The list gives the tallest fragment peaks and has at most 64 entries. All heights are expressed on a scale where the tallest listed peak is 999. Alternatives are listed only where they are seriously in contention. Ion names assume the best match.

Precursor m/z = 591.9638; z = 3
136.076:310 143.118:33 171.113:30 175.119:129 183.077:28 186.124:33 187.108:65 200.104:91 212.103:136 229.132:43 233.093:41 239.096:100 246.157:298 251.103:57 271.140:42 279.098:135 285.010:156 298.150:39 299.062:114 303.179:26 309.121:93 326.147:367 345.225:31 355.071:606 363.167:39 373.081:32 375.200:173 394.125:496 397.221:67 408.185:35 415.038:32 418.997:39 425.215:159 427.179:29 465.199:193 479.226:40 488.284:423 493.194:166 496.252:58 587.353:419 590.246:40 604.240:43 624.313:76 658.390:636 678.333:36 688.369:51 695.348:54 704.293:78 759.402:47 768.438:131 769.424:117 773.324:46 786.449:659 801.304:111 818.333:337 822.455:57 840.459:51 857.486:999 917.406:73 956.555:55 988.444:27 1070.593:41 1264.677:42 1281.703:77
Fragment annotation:
y8: 857.486
y7: 786.449
y6: 658.390
b3: 394.125
y4: 488.284
y5: 587.353
internal PNN: 326.147
b7: 818.333
immonium Y: 136.076
y2: 246.157
a4: 465.199
y3: 375.200
b4: 493.194
internal VPNN: 425.215
internal PN: 212.103
b2: 279.098
y7-H2O: 768.438
y1: 175.119
y7-NH3: 769.424
b7-NH3: 801.304
internal AQ: 200.104
b6: 704.293
y12: 1281.703
internal PNNVAQ: 624.313
b8: 917.406
internal PNNVA: 496.252
a2: 251.103
y9: 956.555
y8-NH3: 840.459
y2-NH3: 229.132
y12-NH3: 1264.677
internal AQA: 271.140
y10: 1070.593
b5: 590.246
internal VA-CO: 143.118
internal VA: 171.113
internal DDVP: 427.179
b9: 988.444
Match: YDDVPNNVAQAVIEAR
Probability: 99%
Molecular formula: C76H120N22O27 | Theoretical neutral mass: 1772.8693 Da | Precursor mass error: +0.1 ppm | Explained intensity: 79% | Residues whose order the peaks leave open: Y1-D2

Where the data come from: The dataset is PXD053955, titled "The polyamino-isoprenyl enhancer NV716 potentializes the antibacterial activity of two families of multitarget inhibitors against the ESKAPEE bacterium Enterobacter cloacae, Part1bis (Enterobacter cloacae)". Species sampled: Enterobacter cloacae. Experimental condition: strain: ATCC 23355; material: cell lysate; extract: streptavidin enrichment of click-labelled proteins. Enzyme used for proteolysis: trypsin. Run on Q Exactive Plus. The software merged each recognised isotope cluster into one peak at charge 1.